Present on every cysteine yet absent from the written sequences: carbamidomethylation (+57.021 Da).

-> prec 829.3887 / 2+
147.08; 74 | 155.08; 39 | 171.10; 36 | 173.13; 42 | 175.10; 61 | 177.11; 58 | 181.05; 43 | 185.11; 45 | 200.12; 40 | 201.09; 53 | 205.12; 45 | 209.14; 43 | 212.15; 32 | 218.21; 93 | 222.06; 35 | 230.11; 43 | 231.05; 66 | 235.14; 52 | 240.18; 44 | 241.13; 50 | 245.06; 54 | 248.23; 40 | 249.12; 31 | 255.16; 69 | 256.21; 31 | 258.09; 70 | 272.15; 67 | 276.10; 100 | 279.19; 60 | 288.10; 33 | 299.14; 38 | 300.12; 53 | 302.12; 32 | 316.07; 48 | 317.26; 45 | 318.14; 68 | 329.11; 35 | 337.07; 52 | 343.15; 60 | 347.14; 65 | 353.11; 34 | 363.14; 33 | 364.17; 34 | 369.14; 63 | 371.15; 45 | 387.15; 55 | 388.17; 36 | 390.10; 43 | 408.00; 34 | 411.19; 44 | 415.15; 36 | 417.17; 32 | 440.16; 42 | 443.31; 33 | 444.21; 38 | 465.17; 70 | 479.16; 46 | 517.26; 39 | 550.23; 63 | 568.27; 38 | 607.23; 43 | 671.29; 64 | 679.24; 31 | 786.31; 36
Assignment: AGFATSQEAYDEAVAK [90%]
Mods: none | Elemental formula: C72H108N18O27 | Precursor error: -0.2 ppm | Matched intensity: 13% | Measured neutral mass: 1656.763 Da | Residues whose order the peaks leave open: A1-F3, T5-D11, E12-V14
Ions assigned: y1+ at 147.08, y2+ at 218.21, y5+ at 517.26, b3+ at 276.10, b4+ at 347.14, a3+ at 248.23

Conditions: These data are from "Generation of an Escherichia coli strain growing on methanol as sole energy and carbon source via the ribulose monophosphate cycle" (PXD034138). Sample source (organism): Escherichia coli. Experimental condition: material: cells. Protease used: trypsin. MS/MS acquired on Orbitrap Fusion Lumos. Fragments were measured at unit resolution, so match them within 0.5 m/z.